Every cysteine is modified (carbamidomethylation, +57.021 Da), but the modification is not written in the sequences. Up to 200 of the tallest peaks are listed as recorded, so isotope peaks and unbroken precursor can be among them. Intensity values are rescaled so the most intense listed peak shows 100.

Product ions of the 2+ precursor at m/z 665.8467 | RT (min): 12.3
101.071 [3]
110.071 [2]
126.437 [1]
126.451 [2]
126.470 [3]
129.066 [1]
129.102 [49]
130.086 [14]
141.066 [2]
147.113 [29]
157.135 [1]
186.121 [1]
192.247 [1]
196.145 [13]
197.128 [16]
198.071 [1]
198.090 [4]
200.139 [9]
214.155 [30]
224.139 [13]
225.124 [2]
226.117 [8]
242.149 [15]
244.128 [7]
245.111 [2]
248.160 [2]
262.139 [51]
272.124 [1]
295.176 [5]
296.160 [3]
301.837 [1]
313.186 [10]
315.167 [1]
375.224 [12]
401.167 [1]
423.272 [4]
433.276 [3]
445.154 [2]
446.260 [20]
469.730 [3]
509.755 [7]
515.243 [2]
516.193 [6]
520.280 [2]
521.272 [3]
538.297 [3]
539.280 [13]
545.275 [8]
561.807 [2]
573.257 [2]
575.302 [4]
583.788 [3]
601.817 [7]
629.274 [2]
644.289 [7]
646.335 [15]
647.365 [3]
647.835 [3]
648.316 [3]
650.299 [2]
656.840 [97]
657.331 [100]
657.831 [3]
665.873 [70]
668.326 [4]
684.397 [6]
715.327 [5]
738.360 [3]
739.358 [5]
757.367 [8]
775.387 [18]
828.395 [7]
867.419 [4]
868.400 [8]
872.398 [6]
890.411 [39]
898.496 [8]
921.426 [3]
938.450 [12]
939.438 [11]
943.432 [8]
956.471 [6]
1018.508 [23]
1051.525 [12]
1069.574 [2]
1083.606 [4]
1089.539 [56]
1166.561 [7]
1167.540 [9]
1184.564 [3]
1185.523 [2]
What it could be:
* QLAKDEAEAIDK [almost certain]
PTMs: none
Chemical formula: C56H95N15O22
Calculated mass: 1329.6776 Da
Error: +0.9 ppm
Matched intensity: 77%
From protein: Histone chaperone domain-containing protein (SMACR_04537, A0A8S8ZJ92)
Species: Sordaria macrospora
Observed mass: 1329.679 Da
Order not shown by the fragments: none
Explained peaks: 657.331 [parent-NH3++] | 656.840 [parent-H2O++] | 1089.539 [y10] | 262.139 [y2] | 129.102 [y1-H2O] | 890.411 [y8] | 214.155 [a2] | 147.113 [y1] | 1018.508 [y9] | 446.260 [y4] | 775.387 [y7] | 242.149 [b2] | 646.335 [y6] | 130.086 [y1-NH3] | 224.139 [b2-H2O] | 539.280 [b5-NH3] | 938.450 [b9-H2O] | 375.224 [y3] | 939.438 [b9-NH3] | 313.186 [b3] | 200.139 [int. AK] | 1167.540 [b11-NH3] | 868.400 [b8-NH3] | 757.367 [y7-H2O] | 545.275 [y10++] | 1166.561 [b11-H2O] | 509.755 [y9++] | 244.128 [y2-H2O] | 601.817 [y11++] | 956.471 [b9] | 872.398 [y8-H2O] | 739.358 [b7-NH3] | 295.176 [b3-H2O] | 575.302 [y5] | 867.419 [b8-H2O] | 423.272 [b4-H2O] | 668.326 [b6-NH3] | 101.071 [a1] | 538.297 [b5-H2O] | 657.831 [parent-NH3++ 13C] | 583.788 [b11-H2O++] | 1184.564 [b11] | 469.730 [b9-H2O++] | 296.160 [b3-NH3] | 445.154 [int. DEAE] | 245.111 [y2-NH3] | 225.124 [b2-NH3] | 401.167 [int. EAEA] | 315.167 [int. AKD] | 272.124 [int. AEA]

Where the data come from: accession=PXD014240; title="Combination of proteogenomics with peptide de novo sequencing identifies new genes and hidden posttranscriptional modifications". Sample source (organism): Sordaria macrospora. Conditions of this sample: strain: R19027 (wild type); genotype: wild type; genome: PRJNA391581; material: mycelium; time: 7 days; medium: BMM liquid medium; method: trypsin digestion, pH 8. Proteolysis was carried out with trypsin.